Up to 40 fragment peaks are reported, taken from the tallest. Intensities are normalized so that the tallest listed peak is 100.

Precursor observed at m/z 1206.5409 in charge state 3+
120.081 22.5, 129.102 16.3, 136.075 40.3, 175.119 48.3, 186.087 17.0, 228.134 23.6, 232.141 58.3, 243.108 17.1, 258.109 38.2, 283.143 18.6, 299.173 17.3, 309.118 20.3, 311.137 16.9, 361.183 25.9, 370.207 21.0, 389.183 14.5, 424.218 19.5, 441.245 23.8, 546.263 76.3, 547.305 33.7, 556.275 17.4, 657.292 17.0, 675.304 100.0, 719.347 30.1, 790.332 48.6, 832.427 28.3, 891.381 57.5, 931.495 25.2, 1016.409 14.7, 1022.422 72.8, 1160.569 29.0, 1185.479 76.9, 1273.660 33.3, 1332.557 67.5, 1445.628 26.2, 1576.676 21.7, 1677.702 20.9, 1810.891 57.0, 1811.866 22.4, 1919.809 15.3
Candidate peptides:
1. AALNADC(+57.02)DGQAGLQELAGNATMLFYMTDEGQEGR	99%
Calculated monoisotopic mass: 3616.5868 Da
Explained intensity: 77%
Bonds covered: 18 of 33
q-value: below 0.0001
Fragment assignments: [(175.119, "y1"), (232.141, "y2"), (361.183, "y3"), (546.263, "y5"), (675.304, "y6"), (790.332, "y7"), (891.381, "y8"), (1022.422, "y9"), (1185.479, "y10"), (1332.557, "y11"), (1445.628, "y12"), (1576.676, "y13"), (1677.702, "y14"), (1919.809, "y17"), (370.207, "b4"), (441.245, "b5"), (556.275, "b6"), (1016.409, "b10"), (657.292, "y6-18"), (424.218, "b5-17"), (186.087, "int. NA"), (228.134, "int. LN"), (243.108, "int. AGN"), (258.109, "int. QE"), (283.143, "int. FY-28"), (299.173, "int. ALN"), (311.137, "int. FY"), (120.081, "immonium F"), (136.075, "immonium Y")]

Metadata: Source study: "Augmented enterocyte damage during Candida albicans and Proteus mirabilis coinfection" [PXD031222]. Species listed for the study: Candida albicans and Proteus mirabilis HI4320. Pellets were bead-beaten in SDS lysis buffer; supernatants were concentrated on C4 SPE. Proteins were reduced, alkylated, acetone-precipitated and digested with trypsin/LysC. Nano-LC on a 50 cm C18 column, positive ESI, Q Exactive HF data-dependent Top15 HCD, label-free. The sample was digested using trypsin. Measured on Q Exactive HF.